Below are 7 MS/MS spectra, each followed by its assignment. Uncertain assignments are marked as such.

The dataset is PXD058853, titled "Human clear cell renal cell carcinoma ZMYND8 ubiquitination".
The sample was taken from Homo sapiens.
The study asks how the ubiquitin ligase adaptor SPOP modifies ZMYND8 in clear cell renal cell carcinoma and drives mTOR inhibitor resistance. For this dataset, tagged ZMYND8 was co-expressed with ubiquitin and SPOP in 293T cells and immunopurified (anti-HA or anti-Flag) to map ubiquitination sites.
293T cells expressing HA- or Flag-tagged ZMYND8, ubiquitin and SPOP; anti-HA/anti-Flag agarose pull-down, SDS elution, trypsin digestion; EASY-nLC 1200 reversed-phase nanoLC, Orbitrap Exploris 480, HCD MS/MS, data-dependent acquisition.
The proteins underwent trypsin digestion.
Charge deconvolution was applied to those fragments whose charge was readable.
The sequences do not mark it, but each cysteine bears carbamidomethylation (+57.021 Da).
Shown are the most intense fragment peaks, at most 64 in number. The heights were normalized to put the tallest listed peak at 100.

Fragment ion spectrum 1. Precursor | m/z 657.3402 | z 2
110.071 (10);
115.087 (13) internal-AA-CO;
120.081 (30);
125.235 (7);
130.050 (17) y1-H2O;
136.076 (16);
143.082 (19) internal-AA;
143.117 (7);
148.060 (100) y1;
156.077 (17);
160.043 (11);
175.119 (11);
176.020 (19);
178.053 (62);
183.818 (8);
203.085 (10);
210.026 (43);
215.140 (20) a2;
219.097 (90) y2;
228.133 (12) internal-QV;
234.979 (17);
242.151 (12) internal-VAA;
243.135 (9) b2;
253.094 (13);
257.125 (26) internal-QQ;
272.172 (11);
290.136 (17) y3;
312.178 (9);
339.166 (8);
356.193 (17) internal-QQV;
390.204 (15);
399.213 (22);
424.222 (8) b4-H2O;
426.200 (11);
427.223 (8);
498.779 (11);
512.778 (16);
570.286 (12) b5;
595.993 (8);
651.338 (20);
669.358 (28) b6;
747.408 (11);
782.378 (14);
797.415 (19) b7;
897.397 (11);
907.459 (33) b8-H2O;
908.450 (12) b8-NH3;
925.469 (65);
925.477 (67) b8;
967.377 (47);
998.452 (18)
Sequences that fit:
#1 ELAQQVQQVAAE (99%)
Modified residues: none; Order not shown by the fragments: E1-L2, A3-Q5

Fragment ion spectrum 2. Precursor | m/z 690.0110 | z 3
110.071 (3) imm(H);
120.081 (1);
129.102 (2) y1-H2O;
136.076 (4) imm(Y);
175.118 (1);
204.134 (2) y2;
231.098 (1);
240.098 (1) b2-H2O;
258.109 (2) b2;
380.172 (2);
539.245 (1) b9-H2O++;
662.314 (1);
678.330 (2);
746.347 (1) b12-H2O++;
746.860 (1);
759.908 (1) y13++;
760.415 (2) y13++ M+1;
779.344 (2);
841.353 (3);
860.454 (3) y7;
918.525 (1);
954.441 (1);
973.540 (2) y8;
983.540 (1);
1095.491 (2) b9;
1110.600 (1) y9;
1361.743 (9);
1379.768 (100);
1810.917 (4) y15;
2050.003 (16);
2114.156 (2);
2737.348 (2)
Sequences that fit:
#1 EQYEHASIHLWDLLEGK (90%)
Modified residues: none; Order not shown by the fragments: E1-Q2, Y3-E4, H5-I8, W11-E15, G16-K17

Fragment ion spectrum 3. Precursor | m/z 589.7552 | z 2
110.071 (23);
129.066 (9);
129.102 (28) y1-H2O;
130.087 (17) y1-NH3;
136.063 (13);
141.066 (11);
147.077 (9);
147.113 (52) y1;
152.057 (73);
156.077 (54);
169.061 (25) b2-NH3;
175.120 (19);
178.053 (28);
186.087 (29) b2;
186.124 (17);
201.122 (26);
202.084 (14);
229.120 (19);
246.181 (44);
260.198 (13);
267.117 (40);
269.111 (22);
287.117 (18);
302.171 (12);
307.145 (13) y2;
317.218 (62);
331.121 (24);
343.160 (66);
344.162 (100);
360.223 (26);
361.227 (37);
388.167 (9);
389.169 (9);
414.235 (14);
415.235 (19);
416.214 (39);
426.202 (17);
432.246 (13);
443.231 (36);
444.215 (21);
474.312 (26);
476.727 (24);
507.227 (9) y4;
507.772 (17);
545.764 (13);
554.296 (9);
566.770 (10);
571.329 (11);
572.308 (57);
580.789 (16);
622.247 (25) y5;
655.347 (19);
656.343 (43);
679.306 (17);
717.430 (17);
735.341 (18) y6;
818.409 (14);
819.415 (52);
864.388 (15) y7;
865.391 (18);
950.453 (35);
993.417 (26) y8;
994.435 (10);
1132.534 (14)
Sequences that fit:
#1 GQEEIDEACK (90%)
Modified residues: only the fixed ones; Order not shown by the fragments: G1-Q2, E7-A8

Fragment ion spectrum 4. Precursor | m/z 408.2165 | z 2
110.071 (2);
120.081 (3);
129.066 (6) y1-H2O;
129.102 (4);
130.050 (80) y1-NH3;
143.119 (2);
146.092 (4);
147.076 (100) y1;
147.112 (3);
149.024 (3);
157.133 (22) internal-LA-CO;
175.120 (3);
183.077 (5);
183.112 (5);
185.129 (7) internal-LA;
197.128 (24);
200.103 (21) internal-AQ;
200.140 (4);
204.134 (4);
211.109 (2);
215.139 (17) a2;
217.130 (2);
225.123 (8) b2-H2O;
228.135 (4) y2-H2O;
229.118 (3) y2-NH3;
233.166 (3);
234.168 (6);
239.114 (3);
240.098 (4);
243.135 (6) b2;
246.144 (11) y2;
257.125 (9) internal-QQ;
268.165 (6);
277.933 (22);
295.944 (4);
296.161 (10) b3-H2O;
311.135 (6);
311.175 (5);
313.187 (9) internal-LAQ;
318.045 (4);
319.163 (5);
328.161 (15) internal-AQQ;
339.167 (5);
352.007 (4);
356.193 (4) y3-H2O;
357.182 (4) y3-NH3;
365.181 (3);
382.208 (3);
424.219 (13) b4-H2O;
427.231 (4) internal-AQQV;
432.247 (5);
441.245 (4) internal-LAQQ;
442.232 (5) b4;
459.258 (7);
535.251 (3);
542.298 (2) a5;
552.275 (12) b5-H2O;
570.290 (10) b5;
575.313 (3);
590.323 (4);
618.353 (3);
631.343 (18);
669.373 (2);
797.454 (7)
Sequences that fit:
#1 ELAQQVQ (90%)
Modified residues: none; Order not shown by the fragments: E1-L2, A3-Q4

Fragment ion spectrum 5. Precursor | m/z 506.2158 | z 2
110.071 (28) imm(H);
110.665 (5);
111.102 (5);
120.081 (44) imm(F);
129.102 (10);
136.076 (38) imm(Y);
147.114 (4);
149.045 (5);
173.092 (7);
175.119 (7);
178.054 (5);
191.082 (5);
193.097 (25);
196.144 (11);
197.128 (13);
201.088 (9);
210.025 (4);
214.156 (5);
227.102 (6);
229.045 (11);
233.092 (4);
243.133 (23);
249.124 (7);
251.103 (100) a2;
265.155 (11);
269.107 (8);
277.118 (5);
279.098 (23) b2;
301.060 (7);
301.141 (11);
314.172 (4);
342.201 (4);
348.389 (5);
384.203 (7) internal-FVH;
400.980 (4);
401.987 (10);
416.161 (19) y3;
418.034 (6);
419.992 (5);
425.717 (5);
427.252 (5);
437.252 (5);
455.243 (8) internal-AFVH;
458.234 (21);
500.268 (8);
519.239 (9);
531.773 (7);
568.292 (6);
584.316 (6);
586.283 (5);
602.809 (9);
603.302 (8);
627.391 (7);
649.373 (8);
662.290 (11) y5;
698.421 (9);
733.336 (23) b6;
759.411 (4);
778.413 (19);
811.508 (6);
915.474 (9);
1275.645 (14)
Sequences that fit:
#1 DYAFVHME (40%)

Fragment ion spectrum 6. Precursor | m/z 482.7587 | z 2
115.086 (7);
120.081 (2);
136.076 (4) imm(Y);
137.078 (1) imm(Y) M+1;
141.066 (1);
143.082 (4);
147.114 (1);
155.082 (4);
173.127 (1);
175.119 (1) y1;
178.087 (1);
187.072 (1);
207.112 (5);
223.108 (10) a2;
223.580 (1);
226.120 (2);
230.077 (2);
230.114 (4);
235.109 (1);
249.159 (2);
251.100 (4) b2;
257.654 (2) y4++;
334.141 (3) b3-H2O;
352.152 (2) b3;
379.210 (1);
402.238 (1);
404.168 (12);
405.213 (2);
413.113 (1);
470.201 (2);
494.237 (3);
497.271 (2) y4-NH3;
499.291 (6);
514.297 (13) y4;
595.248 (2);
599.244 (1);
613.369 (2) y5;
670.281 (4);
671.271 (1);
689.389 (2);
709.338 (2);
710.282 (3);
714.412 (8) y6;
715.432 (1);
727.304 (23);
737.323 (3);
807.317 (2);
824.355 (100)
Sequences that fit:
#1 SYTVPLER (95%)
Modified residues: none; Order not shown by the fragments: S1-Y2, P5-E7

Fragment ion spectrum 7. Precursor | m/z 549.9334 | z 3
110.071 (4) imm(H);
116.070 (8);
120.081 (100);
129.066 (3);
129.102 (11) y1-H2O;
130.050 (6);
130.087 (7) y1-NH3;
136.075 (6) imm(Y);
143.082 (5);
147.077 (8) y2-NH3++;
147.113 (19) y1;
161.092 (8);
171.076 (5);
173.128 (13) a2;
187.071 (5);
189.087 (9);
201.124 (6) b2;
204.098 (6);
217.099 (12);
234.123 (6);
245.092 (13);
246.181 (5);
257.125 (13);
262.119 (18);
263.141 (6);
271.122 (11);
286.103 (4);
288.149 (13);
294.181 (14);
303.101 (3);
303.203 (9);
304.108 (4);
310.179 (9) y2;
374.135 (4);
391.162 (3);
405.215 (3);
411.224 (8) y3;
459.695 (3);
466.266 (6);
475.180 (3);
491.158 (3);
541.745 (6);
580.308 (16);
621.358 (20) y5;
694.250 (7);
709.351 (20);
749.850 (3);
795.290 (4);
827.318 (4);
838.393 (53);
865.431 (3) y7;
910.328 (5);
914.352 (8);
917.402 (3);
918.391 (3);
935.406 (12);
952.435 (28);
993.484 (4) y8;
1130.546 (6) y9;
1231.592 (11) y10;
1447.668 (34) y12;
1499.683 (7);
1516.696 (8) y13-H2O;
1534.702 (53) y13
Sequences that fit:
#1 LSSETHQEDPITYK (99%)
Modified residues: none; Order not shown by the fragments: S3-E4, E8-D9, P10-I11